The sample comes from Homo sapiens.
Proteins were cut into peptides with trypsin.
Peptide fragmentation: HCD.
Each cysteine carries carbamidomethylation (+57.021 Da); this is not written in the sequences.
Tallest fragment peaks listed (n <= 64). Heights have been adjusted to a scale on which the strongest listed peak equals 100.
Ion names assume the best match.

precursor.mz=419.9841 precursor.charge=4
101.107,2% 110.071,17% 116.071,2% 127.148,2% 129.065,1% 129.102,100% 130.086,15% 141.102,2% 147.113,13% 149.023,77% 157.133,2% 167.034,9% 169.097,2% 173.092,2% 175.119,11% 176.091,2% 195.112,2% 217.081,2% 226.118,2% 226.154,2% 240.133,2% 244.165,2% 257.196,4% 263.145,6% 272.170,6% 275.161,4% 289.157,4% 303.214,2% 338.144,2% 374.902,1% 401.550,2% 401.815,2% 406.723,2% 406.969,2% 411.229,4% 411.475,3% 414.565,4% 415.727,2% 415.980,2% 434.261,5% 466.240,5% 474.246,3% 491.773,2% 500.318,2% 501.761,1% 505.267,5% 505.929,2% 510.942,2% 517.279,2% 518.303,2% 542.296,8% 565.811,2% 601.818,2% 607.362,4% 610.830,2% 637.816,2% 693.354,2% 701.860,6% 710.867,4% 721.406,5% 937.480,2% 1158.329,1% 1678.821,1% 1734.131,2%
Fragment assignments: a1 = 101.107; imm. H = 110.071; b2 2+ = 129.102; y1-NH3 = 130.086; y1 = 147.113; internal TD = 217.081; internal PQ = 226.118; b2 = 257.196; b5-NH3 2+ = 289.157; internal AEH = 338.144; parent-NH3 4+ = 415.727; parent-NH3 4+ isotope = 415.980; y7 2+ = 434.261; internal KAEH = 466.240; y12 3+ = 474.246; y8 2+ = 491.773; y4 = 500.318; b13 3+ = 510.942; y9 2+ = 542.296; y10-H2O 2+ = 601.818; internal PRPQK = 607.362; y10 2+ = 610.830; b12-NH3 2+ = 693.354; b12 2+ = 701.860; y12 2+ = 710.867
Interpretation: KKAEHTDNPRPQKK - high
Mods: none
Monoisotopic mass: 1675.9118 Da
Precursor mass error: -2.7 ppm
Bonds covered: 8 of 13
From protein: Developmental pluripotency-associated protein 4 (DPPA4, Q7L190)
Species: Homo sapiens
Measured neutral mass: 1675.907 Da
Order not shown by the fragments: A3-E4, N8-R10, P11-Q12